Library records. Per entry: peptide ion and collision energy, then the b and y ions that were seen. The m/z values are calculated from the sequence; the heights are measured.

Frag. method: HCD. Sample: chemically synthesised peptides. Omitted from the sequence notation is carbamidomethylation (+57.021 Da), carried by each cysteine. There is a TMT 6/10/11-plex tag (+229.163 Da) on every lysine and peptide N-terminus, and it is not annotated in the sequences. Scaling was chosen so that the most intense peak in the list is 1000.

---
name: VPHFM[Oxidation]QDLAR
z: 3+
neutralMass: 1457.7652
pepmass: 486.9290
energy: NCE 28
Mz: [175.119, 246.156, 282.179, 329.239, 355.713, 359.240, 375.184, 426.291, 429.231, 448.718, 474.267, 493.260, 550.773, 563.350, 565.774, 602.326, 607.315, 642.834, 710.419, 749.361, 896.429]
RelativeIntensity: [250, 80, 1000, 570, 340, 340, 50, 260, 180, 240, 220, 60, 240, 850, 90, 470, 90, 50, 40, 210, 120]
ann: ["y1", "y2", "b3^2+", "b1", "b4^2+", "y3", "y6^2+", "b2", "b5^2+", "y7^2+", "y4", "b6^2+", "b7^2+", "b3", "y9^2+", "y5", "b8^2+", "b9^2+", "b4", "y6", "y7"]

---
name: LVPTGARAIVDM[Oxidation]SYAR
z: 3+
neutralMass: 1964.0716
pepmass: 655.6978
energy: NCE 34
Mz: [175.119, 246.156, 343.254, 409.219, 442.323, 462.795, 496.251, 498.314, 554.856, 604.390, 640.423, 643.287, 661.903, 697.445, 735.421, 758.314, 762.385, 768.482, 778.937, 811.920, 857.382, 860.469, 895.987, 970.466, 1041.503]
RelativeIntensity: [383, 21, 319, 64, 404, 234, 64, 43, 64, 64, 64, 213, 1000, 64, 43, 43, 85, 21, 64, 43, 43, 43, 43, 21, 21]
ann: ["y1", "y2", "b1", "y3", "b2", "b7^2+", "y4", "b8^2+", "b9^2+", "b10^2+", "b4", "y5", "b11^2+", "b5", "b12^2+", "y6", "y14^2+", "b6", "b13^2+", "y15^2+", "y7", "b14^2+", "b15^2+", "y8", "y9"]

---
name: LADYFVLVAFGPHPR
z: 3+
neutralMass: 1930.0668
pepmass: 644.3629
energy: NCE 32
Mz: [175.119, 253.645, 272.172, 282.156, 343.254, 355.690, 391.209, 409.231, 414.291, 440.743, 497.285, 506.283, 529.318, 546.819, 563.305, 692.382, 710.373, 781.410, 830.458, 839.450, 880.479, 938.518, 993.563, 1051.603, 1092.631, 1150.671, 1221.708]
RelativeIntensity: [20, 50, 170, 70, 10, 110, 110, 20, 20, 90, 50, 260, 170, 20, 490, 520, 630, 870, 30, 1000, 610, 970, 320, 370, 50, 50, 40]
ann: ["y1", "y4^2+", "y2", "y5^2+", "b1", "y6^2+", "y7^2+", "y3", "b2", "y8^2+", "y9^2+", "y4", "b3", "y10^2+", "y5", "b4", "y6", "y7", "b13^2+", "b5", "y8", "b6", "y9", "b7", "y10", "b8", "b9"]

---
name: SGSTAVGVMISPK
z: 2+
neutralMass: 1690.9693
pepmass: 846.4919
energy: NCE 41
Mz: [317.202, 374.224, 376.276, 461.256, 473.328, 560.361, 562.303, 633.341, 673.445, 732.409, 789.430, 804.485, 888.499, 903.553, 960.575, 1019.539, 1059.643, 1132.623, 1219.655]
RelativeIntensity: [200, 130, 580, 220, 1000, 370, 430, 670, 80, 330, 710, 80, 430, 10, 70, 250, 20, 60, 30]
ann: ["b1", "b2", "y1", "b3", "y2", "y3", "b4", "b5", "y4", "b6", "b7", "y5", "b8", "y6", "y7", "b9", "y8", "b10", "b11"]

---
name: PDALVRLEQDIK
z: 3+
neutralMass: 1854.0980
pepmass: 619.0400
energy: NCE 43
Mz: [376.276, 441.274, 442.250, 489.360, 513.287, 562.337, 565.840, 604.387, 626.371, 671.916, 683.880, 707.435, 725.440, 732.445, 740.422, 764.948, 861.488, 974.572]
RelativeIntensity: [1000, 145, 823, 968, 484, 113, 48, 274, 791, 65, 677, 516, 210, 226, 48, 48, 129, 113]
ann: ["y1", "b6^2+", "b2", "y2", "b3", "b8^2+", "y7^2+", "y3", "b4", "y9^2+", "b10^2+", "y10^2+", "b5", "y4", "b11^2+", "y11^2+", "y5", "y6"]

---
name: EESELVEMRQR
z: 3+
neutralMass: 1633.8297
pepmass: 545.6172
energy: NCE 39
Mz: [175.119, 230.143, 295.663, 303.178, 359.213, 360.185, 409.719, 459.279, 466.261, 488.255, 530.782, 574.298, 575.287, 590.319, 638.819, 666.837, 704.330, 719.362, 730.866, 817.414, 818.430, 916.482, 931.514, 1045.525]
RelativeIntensity: [320, 20, 780, 140, 110, 30, 50, 30, 350, 200, 20, 270, 310, 70, 170, 110, 1000, 90, 140, 460, 190, 120, 20, 80]
ann: ["y1", "y3^2+", "y4^2+", "y2", "b1", "y5^2+", "y6^2+", "y3", "y7^2+", "b2", "y8^2+", "y9^2+", "b3", "y4", "y10^2+", "b9^2+", "b4", "y5", "b10^2+", "b5", "y6", "b6", "y7", "b7"]

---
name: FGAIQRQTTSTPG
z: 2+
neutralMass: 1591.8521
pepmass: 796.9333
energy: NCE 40
Mz: [173.092, 274.140, 377.239, 434.260, 451.774, 462.219, 505.297, 515.803, 566.327, 616.851, 618.381, 660.367, 710.891, 746.440, 847.427, 902.541, 975.485, 1088.569, 1159.607, 1216.628]
RelativeIntensity: [1000, 90, 220, 200, 160, 20, 570, 30, 40, 50, 460, 100, 50, 260, 30, 40, 30, 30, 20, 110]
ann: ["y2", "y3", "b1", "b2", "b6^2+", "y5", "b3", "b7^2+", "b8^2+", "b9^2+", "b4", "b10^2+", "b11^2+", "b5", "y8", "b6", "y9", "y10", "y11", "y12"]

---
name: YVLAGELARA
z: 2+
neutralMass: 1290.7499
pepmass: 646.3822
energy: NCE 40
Mz: [246.156, 317.193, 393.234, 430.277, 492.302, 601.858, 605.386, 616.341, 676.423, 687.378, 733.445, 800.462, 862.487, 899.531, 975.571, 1046.608]
RelativeIntensity: [140, 90, 960, 410, 620, 320, 450, 310, 330, 280, 410, 430, 1000, 450, 210, 140]
ann: ["y2", "y3", "b1", "y4", "b2", "b9^2+", "b3", "y6", "b4", "y7", "b5", "y8", "b6", "y9", "b7", "b8"]

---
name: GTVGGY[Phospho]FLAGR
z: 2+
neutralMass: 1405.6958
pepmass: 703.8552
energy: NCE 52
Mz: [175.119, 232.140, 287.192, 303.178, 388.239, 416.262, 487.308, 544.329, 563.330, 601.351, 844.380, 863.381, 920.403, 991.449]
RelativeIntensity: [1000, 470, 650, 360, 810, 120, 360, 410, 70, 1000, 180, 10, 20, 10]
ann: ["y1", "y2", "b1", "y3", "b2", "y4", "b3", "b4", "y5", "b5", "b6", "y7", "y8", "b7"]

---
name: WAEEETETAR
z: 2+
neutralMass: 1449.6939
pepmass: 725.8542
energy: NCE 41
Mz: [175.119, 246.156, 347.204, 416.250, 476.246, 487.287, 577.294, 616.329, 706.337, 745.372, 835.379, 874.414, 964.422, 975.462, 1035.459, 1104.505, 1205.552]
RelativeIntensity: [1000, 200, 440, 470, 90, 330, 320, 500, 190, 460, 190, 400, 90, 150, 250, 90, 20]
ann: ["y1", "y2", "y3", "b1", "y4", "b2", "y5", "b3", "y6", "b4", "y7", "b5", "y8", "b6", "y9", "b7", "b8"]

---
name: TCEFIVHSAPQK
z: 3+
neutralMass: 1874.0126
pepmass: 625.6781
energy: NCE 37
Mz: [301.197, 331.218, 376.276, 448.761, 491.249, 498.295, 504.334, 558.789, 601.387, 602.305, 620.291, 637.824, 672.424, 759.456, 767.360, 880.444, 896.515, 979.512, 995.584, 1116.571, 1203.603]
RelativeIntensity: [100, 30, 270, 70, 40, 10, 120, 140, 1000, 100, 320, 20, 330, 390, 640, 720, 110, 660, 20, 20, 10]
ann: ["y3^2+", "b1", "y1", "y6^2+", "b2", "y7^2+", "y2", "b7^2+", "y3", "b8^2+", "b3", "b9^2+", "y4", "y5", "b4", "b5", "y6", "b6", "y7", "b7", "b8"]